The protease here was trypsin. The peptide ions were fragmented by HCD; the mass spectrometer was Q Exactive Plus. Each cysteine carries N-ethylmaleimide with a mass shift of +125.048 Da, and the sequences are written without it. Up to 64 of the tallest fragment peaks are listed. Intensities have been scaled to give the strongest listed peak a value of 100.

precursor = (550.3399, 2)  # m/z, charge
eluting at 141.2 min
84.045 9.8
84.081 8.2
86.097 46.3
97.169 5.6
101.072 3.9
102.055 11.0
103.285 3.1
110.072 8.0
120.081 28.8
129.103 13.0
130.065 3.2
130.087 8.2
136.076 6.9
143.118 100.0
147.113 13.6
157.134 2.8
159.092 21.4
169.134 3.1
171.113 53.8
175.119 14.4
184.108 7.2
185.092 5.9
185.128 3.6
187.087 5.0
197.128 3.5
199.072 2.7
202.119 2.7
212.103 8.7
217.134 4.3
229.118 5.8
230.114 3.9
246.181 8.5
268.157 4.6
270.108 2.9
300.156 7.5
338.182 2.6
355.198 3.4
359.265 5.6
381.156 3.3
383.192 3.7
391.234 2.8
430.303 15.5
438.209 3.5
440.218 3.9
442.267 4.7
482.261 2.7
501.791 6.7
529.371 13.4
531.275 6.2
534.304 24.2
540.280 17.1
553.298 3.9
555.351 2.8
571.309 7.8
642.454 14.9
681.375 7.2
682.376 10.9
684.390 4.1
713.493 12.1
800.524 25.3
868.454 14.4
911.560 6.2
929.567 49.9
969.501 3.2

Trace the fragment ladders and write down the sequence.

The precursor at m/z 550.3399, charge 2+, has a neutral mass of 1098.665 Da.

The y series is read from the C-terminus and starts from water plus a proton (19.018):
y1 147.113: +128.095 = K
y2 246.181: +99.068 = V
y3 359.265: +113.084 = L/I
y4 430.303: +71.038 = A
y5 529.371: +99.068 = V
y6 642.454: +113.083 = L/I
y7 713.493: +71.039 = A
y8 800.524: +87.031 = S
y9 929.567: +129.043 = E
Beyond the last y ion, up to the whole peptide (MH+): 170.11 = a gap consistent with A + V, or G + L/I

Starting from a proton (1.007), the b series reads from the N-terminus:
b2 171.113: +170.106 = a gap consistent with A + V, or G + L/I
b3 300.156: +129.043 = E
b? 571.309: +271.153 = an unassigned stretch

What the steps support is <gap 170.106>ESALVALVK; they leave the rest open. Read L as L or I.

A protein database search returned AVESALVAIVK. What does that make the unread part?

The gap of 170.106 is AV, calculated 170.106.
Its calculated mass is 1098.665 Da, and the precursor gives 1098.665.

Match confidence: confident, 99%
Fragment ions: immonium E-H2O at 84.045, immonium K-NH3 at 84.081, immonium L/I at 86.097, immonium E at 102.055, y1-H2O at 129.103, y1-NH3 at 130.087, a2 at 143.118, y1 at 147.113, internal AL-CO at 157.134, b2 at 171.113, internal AL at 185.128, internal VE at 229.118, y2 at 246.181, b3 at 300.156, y3 at 359.265, y4 at 430.303, b5-H2O at 440.218, y5 at 529.371, b6-H2O at 553.298, b6 at 571.309, y6 at 642.454, y7 at 713.493, y8 at 800.524, y9-H2O at 911.560, y9 at 929.567